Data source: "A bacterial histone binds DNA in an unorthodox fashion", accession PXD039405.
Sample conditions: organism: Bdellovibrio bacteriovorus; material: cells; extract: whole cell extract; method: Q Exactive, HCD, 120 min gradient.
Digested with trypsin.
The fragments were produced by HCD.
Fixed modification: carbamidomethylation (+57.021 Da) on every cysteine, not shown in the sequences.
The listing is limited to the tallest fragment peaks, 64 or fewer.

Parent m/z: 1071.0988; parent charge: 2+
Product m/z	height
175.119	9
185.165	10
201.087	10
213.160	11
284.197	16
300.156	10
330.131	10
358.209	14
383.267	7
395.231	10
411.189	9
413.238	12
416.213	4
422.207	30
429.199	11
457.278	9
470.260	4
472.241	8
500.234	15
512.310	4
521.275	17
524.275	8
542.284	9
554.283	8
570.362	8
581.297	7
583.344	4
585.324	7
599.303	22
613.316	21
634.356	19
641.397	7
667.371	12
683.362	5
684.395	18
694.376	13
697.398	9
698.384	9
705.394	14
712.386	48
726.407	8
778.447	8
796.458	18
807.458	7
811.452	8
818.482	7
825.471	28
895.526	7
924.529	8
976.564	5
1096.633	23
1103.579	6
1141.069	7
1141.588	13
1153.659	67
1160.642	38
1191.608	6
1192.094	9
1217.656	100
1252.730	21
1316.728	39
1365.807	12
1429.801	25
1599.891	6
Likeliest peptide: LVAEEGLLVGPSSALALVGAM(+15.99)K
Assignment confidence: 0.99
Also possible: -
PTMs: oxidation on M21 | Chemical formula: C95H165N23O30S | Theoretical neutral mass: 2140.1813 Da | Precursor error: +0.8 ppm | Cleavages seen: 15 of 21 | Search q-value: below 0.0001 | Order taken from the database: L1-V2, P11-S12, S13-A14, G19-K22
Peak annotations: 422.207 is y4; 521.275 is y5; 634.356 is y6; 705.394 is y7; 818.482 is y8; 976.564 is y10; 1160.642 is y12; 1217.656 is y13; 1316.728 is y14; 1429.801 is y15; 1599.891 is y17; 213.160 is b2; 284.197 is b3; 413.238 is b4; 542.284 is b5; 599.303 is b6; 712.386 is b7; 825.471 is b8; 924.529 is b9; 358.209 is y4-CH4SO; 457.278 is y5-CH4SO; 570.362 is y6-CH4SO; 641.397 is y7-CH4SO; 1096.633 is y12-CH4SO; 1153.659 is y13-CH4SO; 1252.730 is y14-CH4SO; 1365.807 is y15-CH4SO; 395.231 is b4-H2O; 524.275 is b5-H2O; 581.297 is b6-H2O; 694.376 is b7-H2O; 807.458 is b8-H2O; 185.165 is a2; 684.395 is a7; 201.087 is internal-AE; 300.156 is internal-VAE; 330.131 is internal-AEE; 383.267 is internal-GLLV; 429.199 is internal-VAEE